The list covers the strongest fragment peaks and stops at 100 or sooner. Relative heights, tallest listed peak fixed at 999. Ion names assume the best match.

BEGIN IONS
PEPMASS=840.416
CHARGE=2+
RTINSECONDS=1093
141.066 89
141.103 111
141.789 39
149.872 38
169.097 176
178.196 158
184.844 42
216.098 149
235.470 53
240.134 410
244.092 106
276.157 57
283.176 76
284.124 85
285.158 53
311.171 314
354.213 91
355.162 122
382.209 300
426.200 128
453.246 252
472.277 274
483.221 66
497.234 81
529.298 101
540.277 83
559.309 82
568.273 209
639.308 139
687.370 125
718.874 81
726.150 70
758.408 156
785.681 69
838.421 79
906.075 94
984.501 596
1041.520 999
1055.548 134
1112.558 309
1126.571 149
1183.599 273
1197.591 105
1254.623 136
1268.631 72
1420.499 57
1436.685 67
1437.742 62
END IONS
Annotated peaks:
* 276.157 = y2
* 472.277 = y4
* 559.309 = y5
* 687.370 = y7
* 758.408 = y8
* 1041.520 = y10
* 1112.558 = y11
* 1183.599 = y12
* 1254.623 = y13
* 284.124 = b3
* 355.162 = b4
* 426.200 = b5
* 497.234 = b6
* 568.273 = b7
* 639.308 = b8
* 540.277 = a7
* 141.103 = internal-PA-CO
* 169.097 = internal-PA
* 216.098 = internal-GAS
* 240.134 = internal-PAA
* 285.158 = internal-AAAA
* 311.171 = internal-PAAA
* 382.209 = internal-PAAAA
* 453.246 = internal-PAAAAA
* 483.221 = internal-PE[Carbamidomethyl]AGA
Assignment: GEPAAAAAPE[Carbamidomethyl]AGASPVEK (fair)

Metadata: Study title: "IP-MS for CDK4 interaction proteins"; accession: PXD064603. The sample is from Homo sapiens. Experimental condition: strain: HEK-293T; material: cells; genotype: Flag-CDK4 overexpression; treatment: anti-Flag immunoprecipitation; time: 48 h after transfection; extract: Flag M2-agarose pull-down, SDS-PAGE. Cleavage enzyme: trypsin. Run on Orbitrap Fusion Lumos, fragmented with HCD.